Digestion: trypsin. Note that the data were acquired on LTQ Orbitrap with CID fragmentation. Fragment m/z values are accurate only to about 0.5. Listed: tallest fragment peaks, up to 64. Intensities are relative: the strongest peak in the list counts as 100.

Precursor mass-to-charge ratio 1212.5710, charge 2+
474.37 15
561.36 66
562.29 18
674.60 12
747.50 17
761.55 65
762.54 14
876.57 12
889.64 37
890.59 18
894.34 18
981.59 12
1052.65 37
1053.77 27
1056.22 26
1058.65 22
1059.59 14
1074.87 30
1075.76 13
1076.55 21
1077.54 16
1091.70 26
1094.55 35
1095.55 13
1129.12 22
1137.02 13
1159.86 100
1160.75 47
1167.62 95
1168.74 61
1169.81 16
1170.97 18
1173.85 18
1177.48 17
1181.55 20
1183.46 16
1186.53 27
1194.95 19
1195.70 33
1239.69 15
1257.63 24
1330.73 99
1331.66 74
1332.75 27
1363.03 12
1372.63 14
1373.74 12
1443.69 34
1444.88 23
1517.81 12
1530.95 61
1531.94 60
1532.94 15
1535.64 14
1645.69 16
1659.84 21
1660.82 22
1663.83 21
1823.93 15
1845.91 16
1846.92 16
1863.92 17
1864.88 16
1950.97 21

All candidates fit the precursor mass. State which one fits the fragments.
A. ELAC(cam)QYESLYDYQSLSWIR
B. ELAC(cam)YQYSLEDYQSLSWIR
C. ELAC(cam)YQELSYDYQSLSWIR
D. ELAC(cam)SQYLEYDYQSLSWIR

A = ELAC(cam)QYESLYDYQSLSWIR. A count of matched b and y ions gives 22 for A, 17 for B, 20 for C and 17 for D.

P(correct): 0.90
Identified fragments:
- 1330.73: y10
- 1167.62: y9
- 1331.66: y10 isotope
- 561.36: y4
- 761.55: y6
- 1530.95: y12
- 1168.74: y9 isotope
- 1531.94: y12 isotope
- 889.64: y7
- 1052.65: y8
- 1094.55: b9
- 1443.69: y11
- 1053.77: y8 isotope
- 1091.70: y17++
- 1056.22: y16++
- 1257.63: b10
- 1444.88: y11 isotope
- 1660.82: y13 isotope
- 1076.55: b9-H2O
- 1659.84: y13
- 1950.97: y15 or b16
- 1663.83: b13
- 894.34: b7
- 562.29: y4 isotope
- 890.59: y7 isotope
- 747.50: b6-H2O
- 1863.92: b15
- 1645.69: b13-H2O
- 1845.91: b15-H2O
- 1846.92: b15-H2O isotope
- 1864.88: b15 isotope
- 474.37: y3 or b4
- 1239.69: b10-H2O
- 1372.63: b11
- 1535.64: b12
- 762.54: y6 isotope
- 1095.55: b9 isotope
- 1373.74: b11 isotope
- 981.59: b8
- 674.60: y5
- 876.57: b7-H2O